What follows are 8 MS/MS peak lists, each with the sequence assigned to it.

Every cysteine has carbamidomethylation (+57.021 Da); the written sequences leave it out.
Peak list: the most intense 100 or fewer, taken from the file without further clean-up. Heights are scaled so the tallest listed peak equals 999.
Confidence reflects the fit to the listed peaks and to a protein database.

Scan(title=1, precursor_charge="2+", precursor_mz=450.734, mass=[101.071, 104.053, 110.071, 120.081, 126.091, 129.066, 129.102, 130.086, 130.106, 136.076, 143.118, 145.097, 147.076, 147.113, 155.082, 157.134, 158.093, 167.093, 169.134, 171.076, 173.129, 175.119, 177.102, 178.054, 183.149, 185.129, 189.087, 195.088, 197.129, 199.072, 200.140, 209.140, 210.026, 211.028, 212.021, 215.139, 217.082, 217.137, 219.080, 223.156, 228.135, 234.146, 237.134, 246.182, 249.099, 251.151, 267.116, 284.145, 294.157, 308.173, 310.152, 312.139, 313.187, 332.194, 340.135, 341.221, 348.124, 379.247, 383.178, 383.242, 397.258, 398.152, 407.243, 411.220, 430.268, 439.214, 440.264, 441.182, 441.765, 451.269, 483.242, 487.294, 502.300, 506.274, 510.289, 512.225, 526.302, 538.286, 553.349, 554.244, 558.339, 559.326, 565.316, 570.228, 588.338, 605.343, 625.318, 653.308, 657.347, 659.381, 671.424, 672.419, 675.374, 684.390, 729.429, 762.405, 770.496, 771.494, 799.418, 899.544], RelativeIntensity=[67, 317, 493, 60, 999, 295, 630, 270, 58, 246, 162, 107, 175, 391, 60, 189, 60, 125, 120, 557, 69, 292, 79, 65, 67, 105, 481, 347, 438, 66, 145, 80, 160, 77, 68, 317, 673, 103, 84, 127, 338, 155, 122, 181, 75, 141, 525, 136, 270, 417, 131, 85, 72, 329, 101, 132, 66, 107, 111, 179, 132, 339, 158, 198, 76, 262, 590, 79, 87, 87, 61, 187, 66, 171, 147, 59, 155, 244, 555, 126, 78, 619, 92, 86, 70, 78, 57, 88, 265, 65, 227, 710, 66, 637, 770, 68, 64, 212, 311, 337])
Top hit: TDMLGHVK (high)
Calculated monoisotopic mass: 899.4535 Da; From protein: tRNA (guanine(27)-N(2))-dimethyltransferase (Trmt1l, A2RSY6); Location: 194-201
Fragment ions: 217.08 (b(2)); 684.39 (y(6)); 129.10 (y(1)-H2O); 440.26 (y(4)); 553.35 (y(5)); 110.07 (H immonium); 189.09 (a(2)); 308.17 (internal LGH); 147.11 (y(1)); 104.05 (M immonium); 799.42 (y(7)); 294.16 (internal GHV); 130.09 (y(1)-NH3); 439.21 (internal MLGH); 246.18 (y(2)); 383.24 (y(3)); 407.24 (internal LGHV); 199.07 (b(2)-H2O); 348.12 (b(3)); 130.11 (y(1)-H2O isotope)

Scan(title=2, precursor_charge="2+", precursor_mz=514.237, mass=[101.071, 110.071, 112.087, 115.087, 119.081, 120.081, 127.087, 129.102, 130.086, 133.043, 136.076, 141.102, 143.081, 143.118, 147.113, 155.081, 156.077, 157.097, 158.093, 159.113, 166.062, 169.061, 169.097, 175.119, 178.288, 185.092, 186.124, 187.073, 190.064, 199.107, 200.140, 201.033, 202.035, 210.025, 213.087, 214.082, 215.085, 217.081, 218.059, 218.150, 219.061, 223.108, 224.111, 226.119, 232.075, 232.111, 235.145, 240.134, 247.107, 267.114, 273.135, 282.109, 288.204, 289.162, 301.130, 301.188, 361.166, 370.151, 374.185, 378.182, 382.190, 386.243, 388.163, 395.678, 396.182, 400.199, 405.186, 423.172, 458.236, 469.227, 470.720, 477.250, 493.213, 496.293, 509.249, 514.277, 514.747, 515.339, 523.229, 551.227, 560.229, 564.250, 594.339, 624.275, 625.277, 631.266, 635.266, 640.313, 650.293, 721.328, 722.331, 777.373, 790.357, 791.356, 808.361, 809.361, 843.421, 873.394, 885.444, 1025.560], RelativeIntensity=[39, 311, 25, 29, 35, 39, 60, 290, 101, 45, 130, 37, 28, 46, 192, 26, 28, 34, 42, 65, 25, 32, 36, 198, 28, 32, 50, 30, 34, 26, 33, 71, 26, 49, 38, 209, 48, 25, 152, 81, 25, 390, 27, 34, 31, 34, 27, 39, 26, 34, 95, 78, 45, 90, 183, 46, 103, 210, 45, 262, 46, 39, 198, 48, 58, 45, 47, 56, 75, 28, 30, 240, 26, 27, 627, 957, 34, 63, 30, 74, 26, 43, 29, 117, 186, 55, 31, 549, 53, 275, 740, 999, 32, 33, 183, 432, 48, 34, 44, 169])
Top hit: SYHYVCAK (high)
Calculated monoisotopic mass: 1026.4593 Da; From protein: PHD finger protein 11 (Phf11, A6H5X4); Location: 113-120
Fragment ions: 777.37 (y(6)); 640.31 (y(5)); 223.11 (a(2)); 110.07 (H immonium); 129.10 (y(1)-H2O); 378.18 (y(3)); 477.25 (y(4)); 370.15 (b(3)-H2O); 388.16 (b(3)); 147.11 (y(1)); 136.08 (Y immonium); 130.09 (y(1)-NH3); 218.15 (y(2)); 551.23 (b(4)); 423.17 (internal YVC); 650.29 (b(5)); 400.20 (internal HYV); 133.04 (C(cam) immonium); 267.11 (b(4)-H2O++); 200.14 (y(2)-H2O); 470.72 (y(7)++); 523.23 (a(4)); 224.11 (a(2) isotope); 560.23 (internal HYVC)

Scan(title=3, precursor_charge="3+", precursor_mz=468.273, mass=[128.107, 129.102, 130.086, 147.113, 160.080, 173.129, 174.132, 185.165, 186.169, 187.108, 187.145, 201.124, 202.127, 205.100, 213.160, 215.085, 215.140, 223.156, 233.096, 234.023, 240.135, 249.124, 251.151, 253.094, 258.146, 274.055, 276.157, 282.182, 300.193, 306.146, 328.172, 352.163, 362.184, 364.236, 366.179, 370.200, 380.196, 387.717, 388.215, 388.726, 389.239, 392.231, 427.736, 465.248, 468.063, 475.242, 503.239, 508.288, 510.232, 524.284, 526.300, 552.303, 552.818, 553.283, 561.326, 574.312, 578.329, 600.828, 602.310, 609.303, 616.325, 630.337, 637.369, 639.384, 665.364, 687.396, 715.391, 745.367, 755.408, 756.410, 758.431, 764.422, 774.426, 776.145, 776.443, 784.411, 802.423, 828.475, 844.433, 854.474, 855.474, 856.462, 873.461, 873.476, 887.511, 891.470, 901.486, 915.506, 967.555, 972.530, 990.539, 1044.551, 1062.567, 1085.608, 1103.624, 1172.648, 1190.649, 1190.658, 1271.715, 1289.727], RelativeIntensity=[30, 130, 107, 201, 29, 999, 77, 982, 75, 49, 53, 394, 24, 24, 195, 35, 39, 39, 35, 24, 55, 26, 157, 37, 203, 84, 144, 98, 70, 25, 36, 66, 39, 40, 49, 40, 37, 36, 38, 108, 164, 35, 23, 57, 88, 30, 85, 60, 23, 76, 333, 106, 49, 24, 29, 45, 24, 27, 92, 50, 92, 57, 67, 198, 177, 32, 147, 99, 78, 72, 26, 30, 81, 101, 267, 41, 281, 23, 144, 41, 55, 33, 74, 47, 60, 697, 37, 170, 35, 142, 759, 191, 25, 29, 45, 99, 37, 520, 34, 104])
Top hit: LVSLVDHLHLEK (high)
Calculated monoisotopic mass: 1401.7980 Da; From protein: Myb-binding protein 1A (Mybbp1a, Q7TPV4); Location: 454-465
Fragment ions: 173.13 (internal SL-CO); 185.17 (a(2)); 990.54 (y(8)); 891.47 (y(7)); 201.12 (internal SL); 526.30 (y(4)); 776.44 (y(6)); 258.15 (y(2)-H2O); 147.11 (y(1)); 639.38 (y(5)); 213.16 (b(2)); 389.24 (y(3)); 251.15 (internal HL); 276.16 (y(2)); 972.53 (y(8)-H2O); 129.10 (y(1)-H2O); 388.73 (y(6)++); 130.09 (y(1)-NH3); 1289.73 (y(11)); 1172.65 (y(10)-H2O); 282.18 (b(3)-H2O); 503.24 (internal DHLH); 174.13 (internal SL-CO isotope); 186.17 (a(2) isotope); 873.46 (y(7)-H2O); 300.19 (b(3)); 352.16 (internal VDH); 508.29 (y(4)-H2O); 465.25 (internal LVDH); 366.18 (internal DHL); 187.11 (internal VS); 1103.62 (y(9)); 364.24 (internal LHL); 223.16 (internal HL-CO); 362.18 (internal HLE-H2O); 1190.65 (y(10)); 380.20 (internal HLE); 253.09 (internal DH); 1271.72 (y(11)-H2O); 1085.61 (y(9)-H2O); 758.43 (y(6)-H2O); 202.13 (internal SL isotope)

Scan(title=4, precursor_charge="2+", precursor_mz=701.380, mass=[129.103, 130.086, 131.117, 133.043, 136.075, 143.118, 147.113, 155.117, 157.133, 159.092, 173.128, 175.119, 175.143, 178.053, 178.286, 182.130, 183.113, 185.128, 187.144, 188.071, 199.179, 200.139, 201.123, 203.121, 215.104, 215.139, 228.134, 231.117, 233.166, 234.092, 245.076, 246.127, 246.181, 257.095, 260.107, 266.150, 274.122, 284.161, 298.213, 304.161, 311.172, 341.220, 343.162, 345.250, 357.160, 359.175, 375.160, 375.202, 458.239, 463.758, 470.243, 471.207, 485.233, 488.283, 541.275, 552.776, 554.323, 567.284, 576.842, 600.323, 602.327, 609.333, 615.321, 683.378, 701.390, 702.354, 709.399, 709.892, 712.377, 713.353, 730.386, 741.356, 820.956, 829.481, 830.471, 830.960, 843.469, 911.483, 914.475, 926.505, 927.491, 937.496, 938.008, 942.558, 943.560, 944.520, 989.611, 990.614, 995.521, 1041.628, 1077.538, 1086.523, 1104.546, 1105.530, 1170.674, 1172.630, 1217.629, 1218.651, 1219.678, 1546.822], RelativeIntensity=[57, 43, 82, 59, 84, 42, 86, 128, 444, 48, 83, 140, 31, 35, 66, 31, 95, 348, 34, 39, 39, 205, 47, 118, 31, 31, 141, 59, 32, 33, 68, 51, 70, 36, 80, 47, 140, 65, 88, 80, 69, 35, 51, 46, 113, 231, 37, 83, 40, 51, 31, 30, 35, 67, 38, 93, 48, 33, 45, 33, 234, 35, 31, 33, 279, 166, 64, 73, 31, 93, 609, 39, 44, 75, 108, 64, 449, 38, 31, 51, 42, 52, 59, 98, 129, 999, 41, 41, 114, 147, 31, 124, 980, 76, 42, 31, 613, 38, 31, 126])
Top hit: AILCTIQNLAER (high)
Calculated monoisotopic mass: 1400.7446 Da
Fragment ions: 944.52 (y(8)); 1104.55 (y(9)); 1217.63 (y(10)); 730.39 (y(6)); 843.47 (y(7)); 157.13 (a(2)); 185.13 (b(2)); 602.33 (y(5)); 200.14 (internal NL-CO); 228.13 (internal NL); 274.12 (internal LC); 175.12 (y(1)); 1086.52 (y(9)-H2O); 713.35 (y(6)-NH3); 552.78 (y(9)++); 298.21 (b(3)); 375.20 (y(3)); 304.16 (y(2)); 488.28 (y(4)); 133.04 (C(cam) immonium); 463.76 (y(8)-H2O++); 926.51 (y(8)-H2O); 246.13 (internal LC-CO); 927.49 (y(8)-NH3); 458.24 (b(4)); 541.28 (b(5)-H2O); 187.14 (internal TI-CO); 215.14 (internal TI); 914.48 (b(8)); 712.38 (y(6)-H2O)

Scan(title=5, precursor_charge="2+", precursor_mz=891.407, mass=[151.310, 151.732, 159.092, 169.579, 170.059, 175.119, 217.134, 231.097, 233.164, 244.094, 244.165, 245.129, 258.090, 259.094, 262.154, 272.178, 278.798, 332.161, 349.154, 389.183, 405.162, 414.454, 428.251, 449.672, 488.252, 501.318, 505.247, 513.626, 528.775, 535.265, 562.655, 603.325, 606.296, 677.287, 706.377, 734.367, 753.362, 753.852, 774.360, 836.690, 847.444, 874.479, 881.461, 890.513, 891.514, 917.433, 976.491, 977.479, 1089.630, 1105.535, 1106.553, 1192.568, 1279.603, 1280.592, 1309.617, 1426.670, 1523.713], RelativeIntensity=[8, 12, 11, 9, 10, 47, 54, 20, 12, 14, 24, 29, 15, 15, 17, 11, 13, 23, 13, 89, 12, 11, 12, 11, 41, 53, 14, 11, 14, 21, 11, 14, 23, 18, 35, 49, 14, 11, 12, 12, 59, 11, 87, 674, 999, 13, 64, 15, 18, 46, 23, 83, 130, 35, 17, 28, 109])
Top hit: EEPFSSEEIQACLSR (high)
Calculated monoisotopic mass: 1780.7938 Da; From protein: DNA replication licensing factor MCM3 (Mcm3, P25206); Location: 781-795
Fragment ions: 1279.60 (y(11)); 1523.71 (y(13)); 1192.57 (y(10)); 976.49 (y(8)); 847.44 (y(7)); 734.37 (y(6)); 175.12 (y(1)); 1105.54 (y(9)); 245.13 (y(2)-NH3); 1426.67 (y(12)); 606.30 (y(5)); 332.16 (internal PFS); 535.27 (y(4)); 231.10 (a(2)); 677.29 (b(6)); 262.15 (y(2)); 259.09 (b(2)); 753.36 (y(13)-H2O++); 753.85 (y(13)-NH3++)

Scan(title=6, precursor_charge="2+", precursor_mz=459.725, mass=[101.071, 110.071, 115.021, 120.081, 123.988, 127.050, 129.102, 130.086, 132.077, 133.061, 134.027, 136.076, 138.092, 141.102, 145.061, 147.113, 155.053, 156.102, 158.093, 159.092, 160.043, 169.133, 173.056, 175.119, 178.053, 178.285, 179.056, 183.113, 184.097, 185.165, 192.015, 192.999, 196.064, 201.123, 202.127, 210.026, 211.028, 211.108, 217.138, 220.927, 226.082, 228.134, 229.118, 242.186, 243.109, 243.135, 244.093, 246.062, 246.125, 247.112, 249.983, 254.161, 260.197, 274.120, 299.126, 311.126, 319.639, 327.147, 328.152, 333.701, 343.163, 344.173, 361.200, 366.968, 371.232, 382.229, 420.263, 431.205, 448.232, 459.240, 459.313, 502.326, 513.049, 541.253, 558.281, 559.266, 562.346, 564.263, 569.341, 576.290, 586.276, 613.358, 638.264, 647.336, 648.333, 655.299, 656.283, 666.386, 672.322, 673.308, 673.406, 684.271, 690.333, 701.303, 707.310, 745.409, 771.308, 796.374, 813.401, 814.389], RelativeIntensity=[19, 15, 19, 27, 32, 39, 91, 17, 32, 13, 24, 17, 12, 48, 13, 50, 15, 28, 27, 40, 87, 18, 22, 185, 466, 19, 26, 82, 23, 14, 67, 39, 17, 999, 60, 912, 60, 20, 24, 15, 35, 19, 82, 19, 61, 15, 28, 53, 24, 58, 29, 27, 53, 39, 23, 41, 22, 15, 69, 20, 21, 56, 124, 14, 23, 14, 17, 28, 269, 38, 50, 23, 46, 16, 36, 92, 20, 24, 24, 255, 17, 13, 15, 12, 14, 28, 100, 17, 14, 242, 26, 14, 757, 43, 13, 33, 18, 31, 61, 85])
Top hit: DLNQSWR (high)
Calculated monoisotopic mass: 917.4355 Da
Fragment ions: 201.12 (a(2)); 690.33 (y(5)); 448.23 (y(3)); 576.29 (y(4)); 673.31 (y(5)-NH3); 175.12 (y(1)); 361.20 (y(2)); 559.27 (y(4)-NH3); 229.12 (b(2)); 243.11 (internal NQ); 202.13 (a(2) isotope); 344.17 (y(2)-NH3); 159.09 (W immonium); 274.12 (internal SW); 558.28 (y(4)-H2O); 431.21 (y(3)-NH3); 158.09 (y(1)-NH3); 246.13 (internal SW-CO); 343.16 (b(3)); 211.11 (b(2)-H2O); 228.13 (internal LN); 101.07 (Q immonium); 672.32 (y(5)-H2O)

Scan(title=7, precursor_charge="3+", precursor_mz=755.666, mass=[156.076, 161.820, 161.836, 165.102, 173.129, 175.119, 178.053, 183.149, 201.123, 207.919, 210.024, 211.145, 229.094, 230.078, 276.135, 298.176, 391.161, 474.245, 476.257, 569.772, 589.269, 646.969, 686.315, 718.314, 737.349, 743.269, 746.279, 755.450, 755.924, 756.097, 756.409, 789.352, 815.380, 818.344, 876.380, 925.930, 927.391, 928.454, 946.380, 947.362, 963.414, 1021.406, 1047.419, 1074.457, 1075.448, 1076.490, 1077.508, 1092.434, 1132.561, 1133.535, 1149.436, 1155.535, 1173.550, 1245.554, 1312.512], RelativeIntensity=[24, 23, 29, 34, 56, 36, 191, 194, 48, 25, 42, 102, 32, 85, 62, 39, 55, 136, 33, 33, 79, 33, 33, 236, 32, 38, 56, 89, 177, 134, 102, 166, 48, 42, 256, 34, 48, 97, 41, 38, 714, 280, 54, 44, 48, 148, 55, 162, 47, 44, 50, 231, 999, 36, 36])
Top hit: FQDLCEGNGAPLSSAEDNGQR (high)
Calculated monoisotopic mass: 2263.9764 Da; From protein: Ribosomal RNA processing protein 1 homolog B (Rrp1b, Q91YK2); Location: 324-344
Fragment ions: 1173.55 (y(11)); 963.41 (y(9)); 1021.41 (b(9)); 876.38 (y(8)); 718.31 (y(6)); 1155.54 (y(11)-H2O); 183.15 (internal PL-CO); 789.35 (y(7)); 1092.43 (b(10)); 1076.49 (y(10)); 474.25 (y(4)); 211.15 (internal PL); 230.08 (internal DN); 589.27 (y(5)); 276.14 (b(2)); 173.13 (internal LS-CO); 391.16 (b(3)); 201.12 (internal LS); 946.38 (b(8)-H2O); 298.18 (internal PLS); 947.36 (b(8)-NH3); 175.12 (y(1)); 229.09 (internal GNG)

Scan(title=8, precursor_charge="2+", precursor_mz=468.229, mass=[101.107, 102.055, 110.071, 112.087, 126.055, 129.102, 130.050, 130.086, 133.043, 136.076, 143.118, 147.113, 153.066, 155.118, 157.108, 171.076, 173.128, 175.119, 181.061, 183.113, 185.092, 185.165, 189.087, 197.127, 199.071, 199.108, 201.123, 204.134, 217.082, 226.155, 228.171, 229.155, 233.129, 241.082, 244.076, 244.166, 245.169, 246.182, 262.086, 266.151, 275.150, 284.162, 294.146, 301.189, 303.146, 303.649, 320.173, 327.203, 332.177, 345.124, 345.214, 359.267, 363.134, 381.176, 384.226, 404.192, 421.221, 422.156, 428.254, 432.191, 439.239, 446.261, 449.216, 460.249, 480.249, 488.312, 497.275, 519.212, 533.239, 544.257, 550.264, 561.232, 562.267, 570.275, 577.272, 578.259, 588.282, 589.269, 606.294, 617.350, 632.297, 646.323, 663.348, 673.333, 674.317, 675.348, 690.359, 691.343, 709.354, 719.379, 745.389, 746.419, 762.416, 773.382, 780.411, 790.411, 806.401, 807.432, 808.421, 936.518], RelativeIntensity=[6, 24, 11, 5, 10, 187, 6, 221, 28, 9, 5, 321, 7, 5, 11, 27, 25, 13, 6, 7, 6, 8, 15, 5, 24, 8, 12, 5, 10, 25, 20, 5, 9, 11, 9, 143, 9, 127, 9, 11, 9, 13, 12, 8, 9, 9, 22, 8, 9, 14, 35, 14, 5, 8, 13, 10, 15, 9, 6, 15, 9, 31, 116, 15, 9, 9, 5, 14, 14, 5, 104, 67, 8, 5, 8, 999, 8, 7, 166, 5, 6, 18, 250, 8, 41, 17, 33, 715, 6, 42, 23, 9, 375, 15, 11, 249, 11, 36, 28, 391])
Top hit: ESICTTPK (high)
Calculated monoisotopic mass: 934.4430 Da; From protein: Probable ATP-dependent RNA helicase DDX52 (Ddx52, Q8K301); Location: 565-572
Fragment ions: 147.11 (y(1)); 130.09 (y(1)-NH3); 129.10 (y(1)-H2O); 606.29 (y(5)); 244.17 (y(2)); 719.38 (y(6)); 345.21 (y(3)); 446.26 (y(4)); 133.04 (C(cam) immonium); 226.16 (y(2)-H2O); 199.07 (b(2)-H2O); 102.06 (a(1)); 189.09 (a(2)); 806.40 (y(7)); 217.08 (b(2)); 245.17 (y(2) isotope); 303.65 (y(5)++); 327.20 (y(3)-H2O); 588.28 (y(5)-H2O); 589.27 (y(5)-NH3); 428.25 (y(4)-H2O); 101.11 (K immonium)

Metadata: The sample derives from Mus musculus. Mouse spermatogonial stem cells were differentiated in vitro for 48 h by co-culture with testicular somatic cells, and lysates were used for pull-down with biotinylated histone H3 peptides. Unmodified H3, H3K9me2 and H3S10ph peptide baits (three replicates each) were compared to identify modification-specific binding proteins. Protein cleavage by trypsin. Acquired on Orbitrap Fusion Lumos. Fragment m/z values are singly charged equivalents where a charge could be assigned, and as recorded otherwise.